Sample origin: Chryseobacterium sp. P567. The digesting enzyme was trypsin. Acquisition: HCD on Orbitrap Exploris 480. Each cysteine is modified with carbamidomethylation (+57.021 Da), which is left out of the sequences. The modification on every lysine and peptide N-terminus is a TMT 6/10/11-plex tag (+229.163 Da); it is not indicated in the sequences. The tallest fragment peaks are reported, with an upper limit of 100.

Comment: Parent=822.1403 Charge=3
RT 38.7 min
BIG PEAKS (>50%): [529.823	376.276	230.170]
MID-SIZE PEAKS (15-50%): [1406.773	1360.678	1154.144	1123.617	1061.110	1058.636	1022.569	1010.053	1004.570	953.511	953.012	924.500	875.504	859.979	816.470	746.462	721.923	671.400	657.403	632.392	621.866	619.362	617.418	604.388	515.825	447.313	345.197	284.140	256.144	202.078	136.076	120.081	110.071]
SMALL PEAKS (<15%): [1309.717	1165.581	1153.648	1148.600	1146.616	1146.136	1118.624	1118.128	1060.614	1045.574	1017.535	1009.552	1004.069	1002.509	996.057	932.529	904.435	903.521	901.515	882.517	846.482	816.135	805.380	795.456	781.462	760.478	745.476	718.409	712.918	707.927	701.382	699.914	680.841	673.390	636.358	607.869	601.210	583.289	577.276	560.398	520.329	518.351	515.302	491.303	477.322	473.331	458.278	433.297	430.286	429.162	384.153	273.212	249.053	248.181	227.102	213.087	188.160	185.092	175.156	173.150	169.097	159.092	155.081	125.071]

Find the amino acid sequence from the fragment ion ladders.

Converting the precursor at m/z 822.1403 (3+) to neutral mass gives 2463.399 Da.

y series, reading in from the C-terminus, initial value water plus a proton (19.018):
y1 376.276: +357.258 = K(+229.16)
y2 447.313: +71.037 = A
y3 560.398: +113.085 = L/I
y4 617.418: +57.020 = G
y5 746.462: +129.044 = E
y6 875.504: +129.042 = E
y7 1022.569: +147.065 = F
y8 1123.617: +101.048 = T
y10 1309.717: +186.100 = a gap that may be S + V (this step gives no order)
y11 1406.773: +97.056 = P
Between the last y ion and the whole peptide (MH+): 1057.63 = a gap (residues unknown)

Reading from the N-terminal end, the b series starts at a proton (1.007):
b1 345.197: +344.190 = D with the terminal +229.16
b2 458.278: +113.081 = L/I
b3 515.302: +57.024 = G
b4 701.382: +186.080 = W
b5 1058.636: +357.254 = K(+229.16)

So far the sequence reads DLGWKP(186.100 Da)TFEEGLAK, with masses in place of the unread parts. Each L may be isoleucine.

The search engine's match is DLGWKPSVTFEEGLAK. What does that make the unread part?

186.100 = SV (calculated 186.100)
Calculated mass 2463.398 Da; observed 2463.399 Da.

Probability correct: 99%
Fragment annotation: 120.081 is immonium F; 159.092 is immonium W; 185.092 is int PS; 230.170 is cleaved tag; 345.197 is b1+; 376.276 is y1+; 430.286 is a2+; 447.313 is y2+; 458.278 is b2+; 515.302 is b3+; 529.823 is b5++; 560.398 is y3+; 617.418 is y4+; 621.866 is b7++; 671.400 is b8++; 673.390 is a4+; 701.382 is b4+; 712.918 is b9-H2O++; 721.923 is b9++; 746.462 is y5+; 795.456 is b10++; 816.135 is prec-H2O+++; 816.470 is prec-NH3+++; 859.979 is b11++; 875.504 is y6+; 882.517 is y12++; 924.500 is b12++; 953.012 is b13++; 953.511 is b13++ M+1; 1004.069 is y14++; 1004.570 is y7-H2O+; 1009.552 is b14++; 1022.569 is y7+; 1058.636 is b5+; 1060.614 is y15++; 1061.110 is y15++ M+1; 1123.617 is y8+; 1309.717 is y10+; 1406.773 is y11+